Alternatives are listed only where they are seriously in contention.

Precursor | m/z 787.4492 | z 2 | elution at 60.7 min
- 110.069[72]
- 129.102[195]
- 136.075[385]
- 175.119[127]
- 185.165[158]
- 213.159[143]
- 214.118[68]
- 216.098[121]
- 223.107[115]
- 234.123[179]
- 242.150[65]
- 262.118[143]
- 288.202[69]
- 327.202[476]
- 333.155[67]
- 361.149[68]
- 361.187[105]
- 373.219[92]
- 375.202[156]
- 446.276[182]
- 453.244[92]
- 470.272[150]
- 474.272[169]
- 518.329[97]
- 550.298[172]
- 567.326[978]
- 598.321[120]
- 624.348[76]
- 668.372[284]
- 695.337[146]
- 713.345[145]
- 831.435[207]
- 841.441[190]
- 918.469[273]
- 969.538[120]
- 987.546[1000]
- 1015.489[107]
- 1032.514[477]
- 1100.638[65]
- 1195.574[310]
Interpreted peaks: 518.329 [y4]; 987.546 [y9]; 1100.638 [y10 +I]; 624.348 [y11(2+) +F]; 213.159 [b2 +IV]; 327.202 [b3 +N]; 474.272 [b4 +F]; 129.102 [y1-H2O]; 969.538 [y9-H2O]; 185.165 [a2]; 446.276 [a4]; 361.187 [internal VNF]; 375.202 [internal NFI]; 598.321 [internal PGVTDK]
Candidate: IVNFIPGVTDKDKK
How sure: high
Precursor error: -2.3 ppm
Backbone bonds with an ion: 5 of 13
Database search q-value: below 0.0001
Protein match: Elongation factor 1-gamma, putative (G4LXB1)
Location: 32-45
Observed mass: 1572.884 Da
Probable co-eluting peptide: GASYYNSYTPPPTR (2+), giving 175.119 [y1]; 216.098 [b3]; 373.219 [y3]; 470.272 [y4]; 567.326 [y5]; 668.372 [y6]; 831.435 [y7]; 918.469 [y8]; 1032.514 [y9]; 1195.574 [y10]

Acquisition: This sample is of Schistosoma mansoni origin. Conditions of this sample: material: male head; time: adult, 45 days after mouse infection; sex: male. Cleaved with trypsin.